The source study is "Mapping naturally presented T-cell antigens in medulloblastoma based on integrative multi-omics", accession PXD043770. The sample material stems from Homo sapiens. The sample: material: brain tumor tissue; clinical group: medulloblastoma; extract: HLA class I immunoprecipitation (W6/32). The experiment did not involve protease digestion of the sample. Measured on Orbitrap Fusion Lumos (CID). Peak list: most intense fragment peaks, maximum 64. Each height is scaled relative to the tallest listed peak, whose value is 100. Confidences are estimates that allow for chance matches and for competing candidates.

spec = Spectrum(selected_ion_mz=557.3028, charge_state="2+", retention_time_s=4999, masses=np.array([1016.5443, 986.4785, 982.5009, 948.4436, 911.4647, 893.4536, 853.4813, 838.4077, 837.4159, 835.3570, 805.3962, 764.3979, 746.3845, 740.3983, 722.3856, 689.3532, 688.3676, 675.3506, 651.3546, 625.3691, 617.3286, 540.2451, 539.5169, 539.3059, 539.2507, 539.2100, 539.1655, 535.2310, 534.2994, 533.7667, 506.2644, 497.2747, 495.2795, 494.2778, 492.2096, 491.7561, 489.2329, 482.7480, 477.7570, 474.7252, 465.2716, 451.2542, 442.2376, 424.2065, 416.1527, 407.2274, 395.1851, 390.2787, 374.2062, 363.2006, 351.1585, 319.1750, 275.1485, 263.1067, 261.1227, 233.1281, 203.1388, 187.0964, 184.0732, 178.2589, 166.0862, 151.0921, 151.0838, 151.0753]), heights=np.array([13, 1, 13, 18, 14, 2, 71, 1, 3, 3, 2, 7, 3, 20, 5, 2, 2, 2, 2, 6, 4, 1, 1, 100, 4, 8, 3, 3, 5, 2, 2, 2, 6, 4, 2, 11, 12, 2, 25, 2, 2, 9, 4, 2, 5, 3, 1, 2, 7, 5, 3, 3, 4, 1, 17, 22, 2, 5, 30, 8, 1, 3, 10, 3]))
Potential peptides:
* PYLDKFFAL	0.99
PTMs: none; Monoisotopic mass: 1112.5906 Da; Error: +0.4 ppm; Explained intensity: 44%; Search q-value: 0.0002; Protein: Dedicator of cytokinesis protein 7 (DOCK7, Q96N67); Position in protein: 735-743; Organism: Homo sapiens; Residues the ladder does not order: none
What each peak is: 203.1388 -> y2 | 233.1281 -> a2 | 261.1227 -> b2 | 374.2062 -> b3 | 482.7480 -> b8-H2O(2+) | 489.2329 -> b4 | 491.7561 -> b8(2+) | 494.2778 -> KFFA internal | 497.2747 -> y4 | 617.3286 -> b5 | 625.3691 -> y5 | 722.3856 -> y6-H2O | 740.3983 -> y6 | 746.3845 -> b6-H2O | 764.3979 -> b6 | 853.4813 -> y7 | 893.4536 -> b7-H2O | 911.4647 -> b7 | 982.5009 -> b8 | 1016.5443 -> y8